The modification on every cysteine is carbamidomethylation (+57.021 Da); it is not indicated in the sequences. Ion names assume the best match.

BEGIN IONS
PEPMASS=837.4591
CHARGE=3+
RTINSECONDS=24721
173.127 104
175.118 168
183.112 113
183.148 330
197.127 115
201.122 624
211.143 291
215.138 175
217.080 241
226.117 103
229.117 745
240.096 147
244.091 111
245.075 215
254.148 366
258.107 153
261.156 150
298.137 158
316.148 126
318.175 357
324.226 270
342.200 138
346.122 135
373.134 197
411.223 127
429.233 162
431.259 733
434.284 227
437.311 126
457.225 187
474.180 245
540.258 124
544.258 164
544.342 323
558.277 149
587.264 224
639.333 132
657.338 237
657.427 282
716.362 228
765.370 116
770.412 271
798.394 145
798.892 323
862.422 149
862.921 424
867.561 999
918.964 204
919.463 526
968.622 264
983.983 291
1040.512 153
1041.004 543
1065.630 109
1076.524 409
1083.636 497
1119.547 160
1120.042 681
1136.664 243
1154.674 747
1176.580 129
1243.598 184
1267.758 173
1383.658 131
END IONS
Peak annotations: 261.156 -> y2, 318.175 -> y3, 431.259 -> y4, 544.342 -> y5, 657.427 -> y6, 867.561 -> y8, 434.284 -> y8 2+, 1083.636 -> y10, 1154.674 -> y11, 1267.758 -> y12, 229.117 -> b2, 342.200 -> b3, 457.225 -> b4, 544.258 -> b5, 657.338 -> b6, 1243.598 -> b11, 1065.630 -> y10-H2O, 1136.664 -> y11-H2O, 639.333 -> b6-H2O, 201.122 -> a2, 429.233 -> a4, 183.148 -> int PI-CO, 197.127 -> int LT-H2O, 211.143 -> int PI, 215.138 -> int LT, 217.080 -> int TD, 240.096 -> int EQ-H2O, 245.075 -> int DE, 258.107 -> int EQ, 298.137 -> int LDS-H2O, 316.148 -> int LDS, 324.226 -> int PIL, 346.122 -> int TDE, 373.134 -> int DEQ, 437.311 -> int PILI, 474.180 -> int TDEQ
Call: VELDSLLTDEQIADTPILILGNK (near certain)
Mods: none
Calculated mass: 2509.3527 Da
Explained intensity: 61%
Cleavages seen: 14 of 22
Protein match: small monomeric GTPase (TRIADDRAFT_63191, B3RI97)
Residues: 108-130
Observed mass: 2509.355 Da
Order not shown by the fragments: V1-E2, L7-Q11, D14-T15, P16-I17, N22-K23

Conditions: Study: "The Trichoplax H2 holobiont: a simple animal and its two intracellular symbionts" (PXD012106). Biological source: Trichoplax sp. H2. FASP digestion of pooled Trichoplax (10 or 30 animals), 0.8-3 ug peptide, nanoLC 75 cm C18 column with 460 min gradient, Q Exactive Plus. Enzymatic digestion was performed using trypsin. Frag. method: HCD.